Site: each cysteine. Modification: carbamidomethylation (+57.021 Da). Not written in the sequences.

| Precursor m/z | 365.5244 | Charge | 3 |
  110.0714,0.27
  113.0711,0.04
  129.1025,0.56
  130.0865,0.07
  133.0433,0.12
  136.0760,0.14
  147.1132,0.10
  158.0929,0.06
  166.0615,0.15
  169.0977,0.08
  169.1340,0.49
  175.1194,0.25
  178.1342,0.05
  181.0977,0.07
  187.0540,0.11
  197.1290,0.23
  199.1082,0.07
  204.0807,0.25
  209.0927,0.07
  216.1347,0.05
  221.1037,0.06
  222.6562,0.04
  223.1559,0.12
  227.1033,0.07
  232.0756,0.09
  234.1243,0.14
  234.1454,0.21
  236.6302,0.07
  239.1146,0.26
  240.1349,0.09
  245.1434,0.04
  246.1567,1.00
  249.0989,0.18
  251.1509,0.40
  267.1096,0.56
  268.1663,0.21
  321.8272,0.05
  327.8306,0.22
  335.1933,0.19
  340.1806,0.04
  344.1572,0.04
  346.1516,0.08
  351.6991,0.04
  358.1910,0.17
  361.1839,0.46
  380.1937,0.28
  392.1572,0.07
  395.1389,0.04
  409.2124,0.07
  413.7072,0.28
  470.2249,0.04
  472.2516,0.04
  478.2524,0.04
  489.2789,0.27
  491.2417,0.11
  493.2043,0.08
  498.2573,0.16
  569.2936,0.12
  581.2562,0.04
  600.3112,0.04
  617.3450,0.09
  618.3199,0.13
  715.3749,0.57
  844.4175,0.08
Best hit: LHEPEKN[+0.9840]AR
Est. probability: 99%
Close rivals: none in contention
Backbone bonds with an ion: 8 of 8 | Protein match: Tyrosine-protein phosphatase non-receptor type substrate 1 (SIRPA, P78324)
Labelled peaks:
  110.0714,0.27 (Imm-H)
  113.0711,0.04 (?)
  129.1025,0.56 (?)
  130.0865,0.07 (?)
  133.0433,0.12 (?)
  136.0760,0.14 (?)
  147.1132,0.10 (?)
  158.0929,0.06 (y1-NH3)
  166.0615,0.15 (?)
  169.0977,0.08 (?)
  169.1340,0.49 (?)
  175.1194,0.25 (y1)
  178.1342,0.05 (?)
  181.0977,0.07 (y3(2+))
  187.0540,0.11 (?)
  197.1290,0.23 (?)
  199.1082,0.07 (EP-CO internal)
  204.0807,0.25 (?)
  209.0927,0.07 (EP-H2O internal)
  216.1347,0.05 (?)
  221.1037,0.06 (?)
  222.6562,0.04 (?)
  223.1559,0.12 (a2)
  227.1033,0.07 (EP internal)
  232.0756,0.09 (?)
  234.1243,0.14 (?)
  234.1454,0.21 (?)
  236.6302,0.07 (y4-NH3(2+))
  239.1146,0.26 (HE-CO internal)
  240.1349,0.09 (?)
  245.1434,0.04 (y4(2+))
  246.1567,1.00 (y2)
  249.0989,0.18 (HE-H2O internal)
  251.1509,0.40 (b2)
  267.1096,0.56 (HE internal)
  268.1663,0.21 (?)
  321.8272,0.05 (?)
  327.8306,0.22 (y8(3+))
  335.1933,0.19 (?)
  340.1806,0.04 (?)
  344.1572,0.04 (y3-NH3)
  346.1516,0.08 (?)
  351.6991,0.04 (?)
  358.1910,0.17 (y6(2+))
  361.1839,0.46 (y3)
  380.1937,0.28 (b3)
  392.1572,0.07 (?)
  395.1389,0.04 (?)
  409.2124,0.07 (?)
  413.7072,0.28 (y7-H2O(2+))
  470.2249,0.04 (PEKN[+0.9840] internal)
  472.2516,0.04 (y4-NH3)
  478.2524,0.04 (?)
  489.2789,0.27 (y4)
  491.2417,0.11 (y8(2+))
  493.2043,0.08 (HEPE internal)
  498.2573,0.16 (?)
  569.2936,0.12 (?)
  581.2562,0.04 (?)
  600.3112,0.04 (y5-H2O)
  617.3450,0.09 (?)
  618.3199,0.13 (y5)
  715.3749,0.57 (y6)
  844.4175,0.08 (y7)

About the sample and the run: Sample origin: Homo sapiens. The sample: clinical group: histologically normal; time: adult; material: frontal cortex; extract: basic reversed-phase peptide fractionation; method: basic reversed-phase fractionation, LTQ Orbitrap Elite; fraction: 10. The proteins underwent trypsin digestion. Dissociation method: HCD.